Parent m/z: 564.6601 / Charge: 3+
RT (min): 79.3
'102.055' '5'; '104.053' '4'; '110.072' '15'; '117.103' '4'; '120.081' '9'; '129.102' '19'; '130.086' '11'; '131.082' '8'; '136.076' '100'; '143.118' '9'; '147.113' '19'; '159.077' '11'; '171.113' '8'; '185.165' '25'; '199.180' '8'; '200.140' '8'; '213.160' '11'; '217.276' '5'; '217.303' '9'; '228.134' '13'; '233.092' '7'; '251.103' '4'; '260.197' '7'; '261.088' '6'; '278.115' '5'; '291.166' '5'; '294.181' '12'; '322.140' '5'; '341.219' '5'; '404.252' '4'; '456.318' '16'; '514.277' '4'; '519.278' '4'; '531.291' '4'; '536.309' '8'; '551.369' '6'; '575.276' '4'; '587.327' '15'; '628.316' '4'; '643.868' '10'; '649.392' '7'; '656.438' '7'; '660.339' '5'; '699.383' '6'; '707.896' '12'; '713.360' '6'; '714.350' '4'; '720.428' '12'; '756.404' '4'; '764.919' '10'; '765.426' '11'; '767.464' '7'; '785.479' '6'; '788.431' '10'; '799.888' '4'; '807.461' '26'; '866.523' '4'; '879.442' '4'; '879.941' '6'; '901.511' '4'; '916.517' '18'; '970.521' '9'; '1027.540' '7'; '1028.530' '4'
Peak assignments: Imm-H 110.072, y1-H2O 129.102, y1-NH3 130.086, y1 147.113, y5 519.278, b5 551.369, y7 713.360, b15-NH3 2+ 764.919, b15-NH3 2+ 13C 765.426, b7 767.464, b8 866.523, y10 1028.530
Interpretation: LRAPIICVLGHVDTGK (prob. 0.90)
Modified residues: none; Share of listed intensity explained: 19%; Cleavages seen: 7 of 15; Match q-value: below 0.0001; Protein match: Eukaryotic translation initiation factor 5B (Eif5b, Q05D44); Residues: 625-640; Protein's organism: Mus musculus; Order taken from the database: L1-I5, G10-H11, V12-G15

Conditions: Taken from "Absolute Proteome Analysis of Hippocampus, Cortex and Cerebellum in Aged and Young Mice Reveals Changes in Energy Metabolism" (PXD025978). The biological source of the sample is Mus musculus. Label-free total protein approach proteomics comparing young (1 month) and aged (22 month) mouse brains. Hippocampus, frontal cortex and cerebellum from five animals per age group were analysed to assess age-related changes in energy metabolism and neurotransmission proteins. Sample details: strain: C57BL/10J; extract: SDS lysate, MED FASP LysC and trypsin digest. The protease used was trypsin. Run on Q Exactive HF, fragmented with HCD.